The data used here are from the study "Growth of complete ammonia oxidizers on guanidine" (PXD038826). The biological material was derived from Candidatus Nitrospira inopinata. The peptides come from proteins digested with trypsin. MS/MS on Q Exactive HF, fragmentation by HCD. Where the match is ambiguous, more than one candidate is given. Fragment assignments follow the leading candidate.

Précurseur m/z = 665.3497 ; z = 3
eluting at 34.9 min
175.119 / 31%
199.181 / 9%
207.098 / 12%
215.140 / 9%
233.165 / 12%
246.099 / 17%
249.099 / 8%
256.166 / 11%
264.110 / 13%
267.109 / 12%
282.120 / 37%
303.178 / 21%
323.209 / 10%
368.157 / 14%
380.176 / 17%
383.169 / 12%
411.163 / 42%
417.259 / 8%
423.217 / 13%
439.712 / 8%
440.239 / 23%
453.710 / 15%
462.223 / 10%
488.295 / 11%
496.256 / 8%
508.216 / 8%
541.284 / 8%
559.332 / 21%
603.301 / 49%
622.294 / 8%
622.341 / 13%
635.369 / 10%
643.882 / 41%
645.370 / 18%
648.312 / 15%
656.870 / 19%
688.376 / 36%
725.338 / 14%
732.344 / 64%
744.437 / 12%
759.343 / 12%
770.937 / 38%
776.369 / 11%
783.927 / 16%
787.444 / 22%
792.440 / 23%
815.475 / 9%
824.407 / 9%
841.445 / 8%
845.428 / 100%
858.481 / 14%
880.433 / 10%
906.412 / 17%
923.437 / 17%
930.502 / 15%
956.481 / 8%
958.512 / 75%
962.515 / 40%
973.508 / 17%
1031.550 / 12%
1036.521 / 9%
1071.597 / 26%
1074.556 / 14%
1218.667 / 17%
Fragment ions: 175.119 -> y1 | 249.099 -> int. HE-H2O | 264.110 -> b3-H2O | 267.109 -> int. HE | 282.120 -> b3 | 303.178 -> y3 | 380.176 -> b7-NH3++ | 383.169 -> a4 | 411.163 -> b4 | 423.217 -> y7++ | 440.239 -> y4 | 453.710 -> b8-NH3++ | 462.223 -> b8++ | 508.216 -> b5 | 603.301 -> y5 | 732.344 -> y6 | 759.343 -> b7-NH3 | 776.369 -> b7 | 783.927 -> y13-NH3++ | 792.440 -> y13++ | 845.428 -> y7 | 906.412 -> b8-NH3 | 923.437 -> b8 | 958.512 -> y8 | 1036.521 -> b9 | 1071.597 -> y9 | 1218.667 -> y10
Assignment: GSHEPPK[+43.0058]FIILEYHGAR
P(correct): 90%
Mods: carbamylation on K7; Theoretical neutral mass: 1993.0170 Da; Precursor error: +5.1 ppm; Share of listed intensity explained: 55%; Bond coverage: 12 of 16; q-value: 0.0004; From protein: Probable cytosol aminopeptidase (pepA, A0A0S4KS88); Protein positions: 243-259; Order taken from the database: G1-H3, P6-K7, G15-A16